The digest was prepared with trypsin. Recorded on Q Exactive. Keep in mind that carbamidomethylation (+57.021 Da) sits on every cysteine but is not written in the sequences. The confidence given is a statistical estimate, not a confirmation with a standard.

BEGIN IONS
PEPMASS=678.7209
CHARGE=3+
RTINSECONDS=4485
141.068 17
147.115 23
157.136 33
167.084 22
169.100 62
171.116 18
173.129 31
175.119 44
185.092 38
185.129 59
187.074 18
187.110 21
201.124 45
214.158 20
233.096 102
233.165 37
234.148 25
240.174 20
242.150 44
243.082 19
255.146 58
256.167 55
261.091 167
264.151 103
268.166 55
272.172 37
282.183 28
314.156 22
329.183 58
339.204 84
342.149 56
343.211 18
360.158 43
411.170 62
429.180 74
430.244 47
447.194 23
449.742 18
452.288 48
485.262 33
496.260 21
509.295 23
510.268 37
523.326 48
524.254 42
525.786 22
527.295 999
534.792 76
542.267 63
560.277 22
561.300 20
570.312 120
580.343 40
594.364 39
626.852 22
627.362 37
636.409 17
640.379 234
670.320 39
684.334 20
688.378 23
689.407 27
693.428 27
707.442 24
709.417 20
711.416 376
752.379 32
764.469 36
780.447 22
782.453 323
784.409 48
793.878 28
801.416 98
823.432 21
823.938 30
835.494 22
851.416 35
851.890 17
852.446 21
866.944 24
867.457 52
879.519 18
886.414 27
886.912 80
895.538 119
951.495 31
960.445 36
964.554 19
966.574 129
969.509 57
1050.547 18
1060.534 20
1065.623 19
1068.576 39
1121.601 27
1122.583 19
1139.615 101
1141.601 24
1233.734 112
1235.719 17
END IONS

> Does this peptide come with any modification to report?
Negative.

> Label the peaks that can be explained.
175.119 (y1 +R); 272.172 (y2 +P); 343.211 (y3 +A); 430.244 (y4 +S); 527.295 (y5 +P); 264.151 (y5(2+)); 640.379 (y6 +L); 711.416 (y7 +A); 782.453 (y8 +A); 895.538 (y9 +L); 966.574 (y10 +A); 1233.734 (y13 +PAV); 261.091 (b2 +EM); 360.158 (b3 +V); 447.194 (b4 +S); 560.277 (b5 +I); 801.416 (b7 +QL); 969.509 (b9 +PA); 1068.576 (b10 +V); 1139.615 (b11 +A); 255.146 (y2-NH3); 510.268 (y5-NH3); 243.082 (b2-H2O); 342.149 (b3-H2O); 429.180 (b4-H2O); 542.267 (b5-H2O); 670.320 (b6-H2O); 951.495 (b9-H2O); 1121.601 (b11-H2O); 1122.583 (b11-NH3); 233.096 (a2); 157.136 (internal-AL-CO); 167.084 (internal-PS-H2O); 169.100 (internal-PA); 171.116 (internal-AV); 173.129 (internal-SI-CO); 185.092 (internal-PS); 185.129 (internal-AL); 187.110 (internal-VS); 201.124 (internal-SI); 214.158 (internal-IQ-CO); 242.150 (internal-IQ); 256.167 (internal-ALA); 268.166 (internal-PAV); 282.183 (internal-LPA); 329.183 (internal-SIQ); 339.204 (internal-QLP); 452.288 (internal-IQLP); 523.326 (internal-PAVALA)

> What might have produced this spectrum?
- EMVSIQLPAVALAALPSAPR 0.99

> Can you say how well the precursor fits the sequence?
Computed m/z 678.7187, giving +3.2 ppm error.

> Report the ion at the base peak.
What appears at m/z 527.295 is y5, namely the last 5 residues (PSAPR), charge 1+.

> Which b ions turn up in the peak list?
b2, b3, b4, b5, b7, b9, b10 and b11.